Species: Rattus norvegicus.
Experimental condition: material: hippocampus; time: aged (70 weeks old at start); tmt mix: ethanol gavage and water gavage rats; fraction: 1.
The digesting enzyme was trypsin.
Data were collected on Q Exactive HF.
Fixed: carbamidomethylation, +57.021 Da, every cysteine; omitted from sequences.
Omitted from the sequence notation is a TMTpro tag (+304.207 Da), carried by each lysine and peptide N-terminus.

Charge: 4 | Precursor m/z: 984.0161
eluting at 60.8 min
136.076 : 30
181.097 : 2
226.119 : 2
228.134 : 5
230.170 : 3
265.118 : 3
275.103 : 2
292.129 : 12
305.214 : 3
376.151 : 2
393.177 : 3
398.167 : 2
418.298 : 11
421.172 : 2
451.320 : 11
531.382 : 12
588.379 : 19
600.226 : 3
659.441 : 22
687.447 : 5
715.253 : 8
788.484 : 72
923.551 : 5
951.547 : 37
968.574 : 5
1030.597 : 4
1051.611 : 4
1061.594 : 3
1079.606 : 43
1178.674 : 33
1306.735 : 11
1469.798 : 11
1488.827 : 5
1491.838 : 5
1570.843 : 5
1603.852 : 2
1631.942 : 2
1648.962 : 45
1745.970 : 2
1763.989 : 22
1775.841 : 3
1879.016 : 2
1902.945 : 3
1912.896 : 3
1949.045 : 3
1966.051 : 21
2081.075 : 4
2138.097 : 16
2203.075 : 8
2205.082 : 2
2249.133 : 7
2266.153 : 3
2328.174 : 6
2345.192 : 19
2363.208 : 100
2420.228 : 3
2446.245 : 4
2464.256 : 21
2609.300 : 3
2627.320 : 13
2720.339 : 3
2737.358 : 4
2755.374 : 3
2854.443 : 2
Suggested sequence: ILQEYQVQYTPQGDSDDGKENQTVHK
Match confidence: probable
Other possibilities: none in contention
Modified residues: only the fixed ones; Molecular formula: C153[13C]21H273N39[15N]6O57; Error: -0.5 ppm; Share of listed intensity explained: 91%; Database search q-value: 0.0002; Source protein: Glutaminase kidney isoform, mitochondrial (Gls, P13264); Taxon: Rattus norvegicus; Observed mass: 3932.035 Da
Fragment ions:
  136.08 imm. Y
  226.12 internal PQ
  228.13 internal QV
  265.12 internal YT
  292.13 internal YQ
  305.21 intact tag
  393.18 internal QYT
  398.17 internal PQGD
  418.30 b1
  421.17 internal QEY
  451.32 y1
  531.38 b2
  588.38 y2
  600.23 internal PQGDSD
  659.44 b3
  687.45 y3
  788.48 b4
  923.55 a5
  951.55 b5
  1030.60 y6
  1051.61 a6
  1061.59 b6-H2O
  1079.61 b6
  1178.67 b7
  1306.74 b8
  1469.80 b9
  1570.84 b10
  1631.94 y9-NH3
  1648.96 y9
  1745.97 y10-H2O
  1763.99 y10
  1879.02 y11
  1966.05 y12
  2081.08 y13
  2138.10 y14
  2249.13 y15-NH3
  2266.15 y15
  2345.19 y16-H2O
  2363.21 y16
  2446.25 y17-H2O
  2464.26 y17
  2609.30 y18-H2O
  2627.32 y18
  2737.36 y19-H2O
  2755.37 y19
  2854.44 y20